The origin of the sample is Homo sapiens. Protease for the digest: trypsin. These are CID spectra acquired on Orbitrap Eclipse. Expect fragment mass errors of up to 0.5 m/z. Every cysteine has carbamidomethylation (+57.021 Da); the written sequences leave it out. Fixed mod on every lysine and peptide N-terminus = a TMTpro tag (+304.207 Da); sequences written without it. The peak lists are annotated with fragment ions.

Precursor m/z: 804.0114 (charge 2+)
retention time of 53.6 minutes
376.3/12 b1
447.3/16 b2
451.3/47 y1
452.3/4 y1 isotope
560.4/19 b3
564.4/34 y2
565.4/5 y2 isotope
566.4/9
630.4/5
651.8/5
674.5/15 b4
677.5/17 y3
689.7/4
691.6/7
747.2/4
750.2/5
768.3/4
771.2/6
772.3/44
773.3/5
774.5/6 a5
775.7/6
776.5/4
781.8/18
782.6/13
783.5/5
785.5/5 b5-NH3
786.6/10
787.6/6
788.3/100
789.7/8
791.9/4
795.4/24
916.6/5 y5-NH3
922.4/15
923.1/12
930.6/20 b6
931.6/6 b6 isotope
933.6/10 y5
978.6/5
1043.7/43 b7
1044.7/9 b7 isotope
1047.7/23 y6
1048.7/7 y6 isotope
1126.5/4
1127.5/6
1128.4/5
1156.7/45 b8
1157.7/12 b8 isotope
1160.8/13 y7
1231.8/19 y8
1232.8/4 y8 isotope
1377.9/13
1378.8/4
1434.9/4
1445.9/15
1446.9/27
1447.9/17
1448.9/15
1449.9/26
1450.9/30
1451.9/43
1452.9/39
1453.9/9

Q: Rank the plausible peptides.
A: AALNQQILK (prob. 99%)

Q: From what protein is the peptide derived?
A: Rhophilin-2 (RHPN2, Q8IUC4), residues 41 to 49.

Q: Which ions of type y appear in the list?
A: y1, y2, y3, y5, y6, y7 and y8.